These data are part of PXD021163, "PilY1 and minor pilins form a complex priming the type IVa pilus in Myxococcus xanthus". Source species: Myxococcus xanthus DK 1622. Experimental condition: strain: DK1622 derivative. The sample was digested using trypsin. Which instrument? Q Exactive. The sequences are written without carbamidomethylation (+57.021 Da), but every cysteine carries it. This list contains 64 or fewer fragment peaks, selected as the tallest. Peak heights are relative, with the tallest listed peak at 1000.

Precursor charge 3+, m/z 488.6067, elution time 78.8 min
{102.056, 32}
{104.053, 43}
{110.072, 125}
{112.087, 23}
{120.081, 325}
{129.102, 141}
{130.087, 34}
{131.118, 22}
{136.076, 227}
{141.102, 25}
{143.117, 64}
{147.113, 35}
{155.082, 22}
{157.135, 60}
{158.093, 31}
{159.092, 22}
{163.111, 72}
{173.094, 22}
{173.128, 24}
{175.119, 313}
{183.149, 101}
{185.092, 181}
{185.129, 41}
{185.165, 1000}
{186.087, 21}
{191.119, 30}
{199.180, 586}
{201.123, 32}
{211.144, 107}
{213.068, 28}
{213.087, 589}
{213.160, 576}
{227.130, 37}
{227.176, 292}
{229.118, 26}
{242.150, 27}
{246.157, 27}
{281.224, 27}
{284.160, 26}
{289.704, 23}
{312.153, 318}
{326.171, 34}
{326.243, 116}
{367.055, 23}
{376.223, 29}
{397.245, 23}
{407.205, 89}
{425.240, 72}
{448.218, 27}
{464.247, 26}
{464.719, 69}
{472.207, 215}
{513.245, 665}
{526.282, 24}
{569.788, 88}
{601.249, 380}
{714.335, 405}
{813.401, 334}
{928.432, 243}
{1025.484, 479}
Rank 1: VLLLPDVLECHR
Estimated confidence: 99%
Also possible: none close
Mods: only the fixed ones
Theoretical neutral mass: 1462.7966 Da
Precursor mass error: +1.1 ppm
Bonds covered: 9 of 11
Protein: Transcriptional regulator, AsnC family (MXAN_0213, Q1DFS8)
Residues the ladder does not order: V1-L2, C10-H11
Fragment matches: immonium E 102.06; immonium H 110.07; immonium R-NH3 112.09; y1-NH3 158.09; y1 175.12; internal LP-CO 183.15; internal PD-CO 185.09; a2 185.17; internal LL-CO 199.18; internal LP 211.14; internal PD 213.09; b2 213.16; internal LL 227.18; internal PDV 312.15; internal LPD 326.17; b3 326.24; y6^2+ 407.21; internal LPDV 425.24; y7^2+ 464.72; y3 472.21; y8^2+ 513.25; y9^2+ 569.79; y4 601.25; y5 714.34; y6 813.40; y7 928.43; y8 1025.48